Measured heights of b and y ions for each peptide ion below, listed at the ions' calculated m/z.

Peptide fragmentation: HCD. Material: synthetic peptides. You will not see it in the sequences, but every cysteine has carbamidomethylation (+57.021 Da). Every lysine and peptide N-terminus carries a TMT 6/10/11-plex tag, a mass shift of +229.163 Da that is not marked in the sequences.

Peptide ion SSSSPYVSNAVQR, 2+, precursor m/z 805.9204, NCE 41
175.119   84.0 [y1]
303.178   17.0 [y2]
317.202   39.0 [b1]
337.683   2.0 [y6(2+)]
402.246   12.0 [y3]
404.234   33.0 [b2]
473.283   18.0 [y4]
491.266   44.0 [b3]
578.298   96.0 [b4]
587.326   11.0 [y5]
604.307   5.0 [y11(2+)]
674.358   25.0 [y6]
675.351   7.0 [b5]
773.426   14.0 [y7]
838.414   100.0 [b6]
936.490   10.0 [y8]
937.483   30.0 [b7]
1024.515   14.0 [b8]
1033.542   41.0 [y9]
1120.575   18.0 [y10]
1138.558   15.0 [b9]
1207.607   12.0 [y11]
1209.595   10.0 [b10]
1294.639   15.0 [y12]
1308.663   2.0 [b11]

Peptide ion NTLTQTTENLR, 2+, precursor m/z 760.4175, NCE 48
175.119   100.0 [y1]
288.203   19.0 [y2]
344.213   87.0 [b1]
402.246   30.0 [y3]
445.261   96.0 [b2]
531.289   5.0 [y4]
558.345   53.0 [b3]
632.336   3.0 [y5]
659.393   28.0 [b4]
733.384   3.0 [y6]
787.451   10.0 [b5]
861.442   2.0 [y7]
888.499   2.0 [b6]
962.490   3.0 [y8]

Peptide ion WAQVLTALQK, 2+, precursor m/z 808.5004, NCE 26
376.276   62.0 [y1]
416.250   89.0 [b1]
487.287   63.0 [b2]
504.334   51.0 [y2]
615.345   72.0 [b3]
617.418   49.0 [y3]
688.456   43.0 [y4]
714.414   91.0 [b4]
789.503   95.0 [y5]
827.498   73.0 [b5]
902.587   100.0 [y6]
928.545   39.0 [b6]
999.582   37.0 [b7]
1001.656   48.0 [y7]
1112.667   47.0 [b8]
1129.714   56.0 [y8]
1200.751   79.0 [y9]
1240.725   31.0 [b9]

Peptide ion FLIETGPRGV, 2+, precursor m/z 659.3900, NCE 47
118.086   5.0 [y1]
175.108   5.0 [y2]
331.209   3.0 [y3]
377.239   100.0 [b1]
428.262   11.0 [y4]
485.283   12.0 [y5]
490.323   71.0 [b2]
586.331   25.0 [y6]
603.407   30.0 [b3]
715.373   6.0 [y7]
732.449   19.0 [b4]
828.457   6.0 [y8]
833.497   8.0 [b5]
890.518   5.0 [b6]
941.541   7.0 [y9]

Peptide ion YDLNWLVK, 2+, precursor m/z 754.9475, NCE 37
376.276   78.0 [y1]
393.234   22.0 [b1]
475.344   46.0 [y2]
508.260   100.0 [b2]
588.428   34.0 [y3]
621.345   24.0 [b3]
735.387   63.0 [b4]
774.508   23.0 [y4]
888.550   16.0 [y5]
921.467   43.0 [b5]
1001.635   18.0 [y6]
1034.551   32.0 [b6]
1116.661   10.0 [y7]
1133.619   16.0 [b7]

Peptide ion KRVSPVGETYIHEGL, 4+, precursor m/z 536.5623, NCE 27
132.102   31.0 [y1]
189.123   16.0 [y2]
294.218   3.0 [b1(2+)]
310.548   9.0 [b4(3+)]
318.166   12.0 [y3]
366.190   10.0 [y6(2+)]
375.922   52.0 [b6(3+)]
394.929   27.0 [b7(3+)]
416.714   12.0 [y7(2+)]
437.943   100.0 [b8(3+)]
455.225   42.0 [y4]
465.318   5.0 [b4(2+)]
471.626   73.0 [b9(3+)]
525.980   68.0 [b10(3+)]
563.379   28.0 [b6(2+)]
563.675   44.0 [b11(3+)]
568.309   32.0 [y5]
591.890   22.0 [b7(2+)]
609.361   36.0 [b12(3+)]
652.375   21.0 [b13(3+)]
656.411   55.0 [b8(2+)]
671.383   59.0 [b14(3+)]
706.935   58.0 [b9(2+)]
731.372   21.0 [y6]
788.467   79.0 [b10(2+)]
832.420   22.0 [y7]
845.009   42.0 [b11(2+)]
1018.484   11.0 [y9]

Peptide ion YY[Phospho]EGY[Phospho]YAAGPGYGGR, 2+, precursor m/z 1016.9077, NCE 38
175.119   32.0 [y1]
232.140   38.0 [y2]
289.162   85.0 [y3]
393.234   100.0 [b1]
452.225   33.0 [y4]
509.247   3.0 [y5]
606.299   63.0 [y6]
636.263   37.0 [b2]
663.321   82.0 [y7]
734.358   57.0 [y8]
765.306   42.0 [b3]
805.395   40.0 [y9]
822.327   26.0 [b4]
968.458   11.0 [y10]
1065.357   27.0 [b5]
1211.488   8.0 [y11]
1228.420   26.0 [b6]
1268.510   34.0 [y12]
1299.457   26.0 [b7]
1370.495   18.0 [b8]
1397.552   11.0 [y13]
1427.516   14.0 [b9]
1640.582   40.0 [y14]

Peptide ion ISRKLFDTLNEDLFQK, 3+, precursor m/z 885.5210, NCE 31
343.254   4.0 [b1]
376.276   17.0 [y1]
472.326   2.0 [b4(2+)]
504.334   17.0 [y2]
528.868   4.0 [b5(2+)]
602.403   6.0 [b6(2+)]
651.403   24.0 [y3]
659.916   100.0 [b7(2+)]
710.440   9.0 [b8(2+)]
764.487   28.0 [y4]
766.982   10.0 [b9(2+)]
824.003   12.0 [b10(2+)]
879.514   56.0 [y5]
888.525   14.0 [b11(2+)]
946.038   48.0 [b12(2+)]
1002.580   10.0 [b13(2+)]
1008.556   4.0 [y6]
1076.114   5.0 [b14(2+)]
1122.599   5.0 [y7]
1140.144   5.0 [b15(2+)]
1318.825   3.0 [b7]
1336.731   13.0 [y9]

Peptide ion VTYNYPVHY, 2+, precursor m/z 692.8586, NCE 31
319.140   77.0 [y2]
329.239   8.0 [b1]
418.208   3.0 [y3]
430.286   9.0 [b2]
515.261   13.0 [y4]
593.350   13.0 [b3]
602.322   13.0 [b8(2+)]
678.325   3.0 [y5]
707.393   82.0 [b4]
870.456   100.0 [b5]
967.509   18.0 [b6]
1056.479   3.0 [y8]
1066.577   78.0 [b7]